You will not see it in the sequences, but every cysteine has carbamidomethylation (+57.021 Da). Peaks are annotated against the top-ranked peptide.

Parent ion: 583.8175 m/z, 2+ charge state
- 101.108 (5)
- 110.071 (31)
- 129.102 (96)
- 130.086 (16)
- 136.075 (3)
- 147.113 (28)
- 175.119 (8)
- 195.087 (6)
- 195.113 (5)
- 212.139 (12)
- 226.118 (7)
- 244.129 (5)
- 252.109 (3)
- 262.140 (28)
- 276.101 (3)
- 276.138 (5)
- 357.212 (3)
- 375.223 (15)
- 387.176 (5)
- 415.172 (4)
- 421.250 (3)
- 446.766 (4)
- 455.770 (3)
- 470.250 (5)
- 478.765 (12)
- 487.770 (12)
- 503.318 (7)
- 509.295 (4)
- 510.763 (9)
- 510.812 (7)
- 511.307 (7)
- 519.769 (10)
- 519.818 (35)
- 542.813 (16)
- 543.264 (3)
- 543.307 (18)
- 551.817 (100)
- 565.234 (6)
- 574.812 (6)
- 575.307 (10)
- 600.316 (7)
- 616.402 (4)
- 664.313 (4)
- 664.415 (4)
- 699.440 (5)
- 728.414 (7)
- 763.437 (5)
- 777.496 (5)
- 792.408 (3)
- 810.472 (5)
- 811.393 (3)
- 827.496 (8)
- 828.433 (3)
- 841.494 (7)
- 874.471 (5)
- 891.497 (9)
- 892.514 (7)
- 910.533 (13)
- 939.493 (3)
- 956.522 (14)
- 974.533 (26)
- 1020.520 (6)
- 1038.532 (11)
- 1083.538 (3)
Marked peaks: a1+ 101.108, y1-H2O+ 129.102, y1-NH3+ 130.086, y1+ 147.113, b2-CH4SO+ 212.139, y2-H2O+ 244.129, y2+ 262.140, b2+ 276.138, y3-H2O+ 357.212, y3+ 375.223, y8-CH4SO++ 487.770, y4+ 503.318, b8++ 510.763, y8++ 519.769, precursor-CH4SO++ 551.817, precursor-H2O++ 574.812, precursor-NH3++ 575.307, b5-CH4SO+ 600.316, y5+ 616.402, b5+ 664.313, y6-CH4SO+ 699.440, b6-CH4SO+ 728.414, y6+ 763.437, b6+ 792.408, y7-CH4SO+ 827.496, b7-CH4SO+ 841.494, y7-NH3+ 874.471, y7+ 891.497, b8-CH4SO+ 956.522, y8-CH4SO+ 974.533, b8+ 1020.520, y8+ 1038.532
Call: KM(ox)QM(ox)LKLDK
How sure: firm
Mods: oxidation on M2 and oxidation on M4
Calculated mass: 1165.6199 Da
Precursor error: +0.5 ppm
Intensity explained: 67%
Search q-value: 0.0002
Measured neutral mass: 1165.620 Da
Residues whose order the peaks leave open: none
Further peaks fit a co-eluting peptide: HGGYKPTDKHKTDLNHENLK [z=4] - b2+ 195.087, b3+ 252.109, b4+ 415.172, b5+ 543.264, y9+ 1083.538

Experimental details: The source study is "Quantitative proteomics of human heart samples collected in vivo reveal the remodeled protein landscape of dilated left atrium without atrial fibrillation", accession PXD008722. The sample comes from Homo sapiens. The peptides come from proteins digested with trypsin. Instrument = Q Exactive; fragmentation = HCD.